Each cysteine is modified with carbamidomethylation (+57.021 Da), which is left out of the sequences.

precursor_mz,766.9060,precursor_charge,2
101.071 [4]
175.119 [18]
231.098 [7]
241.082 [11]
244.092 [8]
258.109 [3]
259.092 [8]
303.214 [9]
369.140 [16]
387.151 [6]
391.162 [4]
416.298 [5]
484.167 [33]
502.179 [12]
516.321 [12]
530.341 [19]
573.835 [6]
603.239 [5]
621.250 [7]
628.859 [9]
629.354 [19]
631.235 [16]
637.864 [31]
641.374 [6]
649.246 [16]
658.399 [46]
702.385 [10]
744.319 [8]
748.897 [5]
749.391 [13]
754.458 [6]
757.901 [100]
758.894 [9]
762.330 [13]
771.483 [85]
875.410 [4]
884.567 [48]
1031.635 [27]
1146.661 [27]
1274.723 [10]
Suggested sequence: EEQDFIIQNLKR
Reliability: 99%
Modifications: none
Calculated mass: 1531.7995 Da
Mass error: -1.3 ppm
Backbone bonds with an ion: 11 of 11
Residues whose order the peaks leave open: none
Annotated peaks:
101.071 [4] = Q immonium
175.119 [18] = y_1
231.098 [7] = a_2
241.082 [11] = b_2-H2O
244.092 [8] = internal QD
258.109 [3] = internal EQ
259.092 [8] = b_2
303.214 [9] = y_2
369.140 [16] = b_3-H2O
387.151 [6] = b_3
391.162 [4] = internal QDF
416.298 [5] = y_3
484.167 [33] = b_4-H2O
502.179 [12] = b_4
516.321 [12] = y_8^2+
530.341 [19] = y_4
573.835 [6] = y_9^2+
603.239 [5] = unknown
621.250 [7] = a_5
628.859 [9] = y_10-H2O^2+
629.354 [19] = y_10-NH3^2+
631.235 [16] = b_5-H2O
637.864 [31] = y_10^2+
641.374 [6] = y_5-NH3
649.246 [16] = b_5
658.399 [46] = y_5
702.385 [10] = y_11^2+
744.319 [8] = b_6-H2O
748.897 [5] = unknown
749.391 [13] = unknown
754.458 [6] = y_6-NH3
757.901 [100] = p-H2O^2+
758.894 [9] = unknown
762.330 [13] = b_6
771.483 [85] = y_6
875.410 [4] = b_7
884.567 [48] = y_7
1031.635 [27] = y_8
1146.661 [27] = y_9
1274.723 [10] = y_10

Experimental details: Conditions of this sample: run type: standard. The spectra were recorded with HCD fragmentation. The sample consists of synthetic peptides.